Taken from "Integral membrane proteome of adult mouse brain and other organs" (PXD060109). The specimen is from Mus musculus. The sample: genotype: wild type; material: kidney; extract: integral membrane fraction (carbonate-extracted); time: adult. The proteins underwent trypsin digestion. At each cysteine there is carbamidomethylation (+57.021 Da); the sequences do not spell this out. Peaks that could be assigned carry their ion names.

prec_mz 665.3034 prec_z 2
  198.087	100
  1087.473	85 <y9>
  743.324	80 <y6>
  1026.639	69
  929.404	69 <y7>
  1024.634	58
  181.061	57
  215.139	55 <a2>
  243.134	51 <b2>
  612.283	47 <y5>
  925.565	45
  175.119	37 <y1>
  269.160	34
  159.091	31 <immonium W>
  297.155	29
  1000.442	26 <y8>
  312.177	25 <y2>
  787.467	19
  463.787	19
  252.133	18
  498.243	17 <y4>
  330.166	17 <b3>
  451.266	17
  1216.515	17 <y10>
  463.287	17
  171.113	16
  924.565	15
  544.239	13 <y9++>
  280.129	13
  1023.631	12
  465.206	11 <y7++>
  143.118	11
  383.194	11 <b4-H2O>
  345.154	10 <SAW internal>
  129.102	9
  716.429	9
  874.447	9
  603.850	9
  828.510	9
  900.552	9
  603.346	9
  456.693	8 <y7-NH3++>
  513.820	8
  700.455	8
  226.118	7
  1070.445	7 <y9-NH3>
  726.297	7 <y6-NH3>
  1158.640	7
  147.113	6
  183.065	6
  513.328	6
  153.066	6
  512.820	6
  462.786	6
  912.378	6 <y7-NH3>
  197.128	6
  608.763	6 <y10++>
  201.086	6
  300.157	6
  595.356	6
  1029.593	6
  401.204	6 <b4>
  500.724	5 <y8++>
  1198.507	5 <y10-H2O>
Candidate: IESAWMNGEHR
Confidence: secure
Other candidates: nothing close
Modified residues: none | Theoretical neutral mass: 1328.5932 Da | Protein's organism: Mus musculus | Precursor neutral mass: 1328.592 Da | Order not shown by the fragments: G8-E9
Likely also present: VAEELALEQAKK, 2+, precursor 664.87. Ions: y1 147.11, b2 171.11, b3 300.16, y5 603.35, y6 716.43, y7 787.47, y8 900.55, y9 1029.59, y10 1158.64